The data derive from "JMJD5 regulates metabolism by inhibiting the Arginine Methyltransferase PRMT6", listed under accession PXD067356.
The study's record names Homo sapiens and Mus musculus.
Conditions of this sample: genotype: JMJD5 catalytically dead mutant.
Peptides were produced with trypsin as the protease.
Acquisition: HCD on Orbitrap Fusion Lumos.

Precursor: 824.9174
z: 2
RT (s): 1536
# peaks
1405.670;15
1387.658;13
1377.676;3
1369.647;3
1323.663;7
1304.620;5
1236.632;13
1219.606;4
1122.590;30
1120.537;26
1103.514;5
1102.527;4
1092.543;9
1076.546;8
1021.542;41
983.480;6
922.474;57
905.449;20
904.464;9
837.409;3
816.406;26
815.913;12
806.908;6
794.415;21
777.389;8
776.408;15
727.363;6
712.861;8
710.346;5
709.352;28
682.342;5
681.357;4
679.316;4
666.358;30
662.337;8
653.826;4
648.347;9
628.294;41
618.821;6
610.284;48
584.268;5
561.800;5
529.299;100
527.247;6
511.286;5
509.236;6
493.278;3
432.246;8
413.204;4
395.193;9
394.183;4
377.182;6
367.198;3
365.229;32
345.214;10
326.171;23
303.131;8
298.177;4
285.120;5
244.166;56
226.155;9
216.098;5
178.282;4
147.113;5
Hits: {"[-17.0265]-QLTSNTVQQHPSTPK": 0.99}
Modifications: cyclisation to pyroglutamate on the N-terminus
Monoisotopic mass: 1647.8216 Da
Precursor error: -0.8 ppm
Bond coverage: 13 of 14
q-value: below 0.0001
Source protein: Nuclear factor of activated T-cells 5 (NFAT5, O94916)
Order not shown by the fragments: Q1-L2
Fragment matches: 529.299 [y5]; 922.474 [y8]; 244.166 [y2]; 610.284 [b6-H2O]; 628.294 [b6]; 1021.542 [y9]; 1122.590 [y10]; 666.358 [y6]; 709.352 [b7-H2O]; 1120.537 [b10]; 816.406 [prec-NH3^2]; 326.171 [b3]; 794.415 [y7]; 905.449 [y8-NH3]; 1405.670 [b13]; 776.408 [y7-H2O]; 1236.632 [y11]; 1387.658 [b13-H2O]; 815.913 [prec-H2O^2]; 345.214 [y3]; 648.347 [y6-H2O]; 904.464 [y8-H2O]; 1092.543 [a10]; 226.155 [y2-H2O]; 395.193 [b4-H2O]; 303.131 [internal TSN]; 662.337 [y12^2]; 712.861 [y13^2]; 432.246 [y4]; 777.389 [y7-NH3]; 1323.663 [y12]; 727.363 [b7]; 509.236 [b5-H2O]; 618.821 [y11^2]; 527.247 [b5]; 983.480 [b9]; 216.098 [internal NT]; 511.286 [y5-H2O]; 561.800 [y10^2]; 1304.620 [b12]; 1103.514 [b10-NH3]; 147.113 [y1]; 285.120 [internal TSN-H2O]; 394.183 [internal QQH]; 1219.606 [y11-NH3]; 413.204 [b4]; 298.177 [a3]; 653.826 [y12-NH3^2]; 1102.527 [b10-H2O]; 1377.676 [a13]; 837.409 [b8-H2O]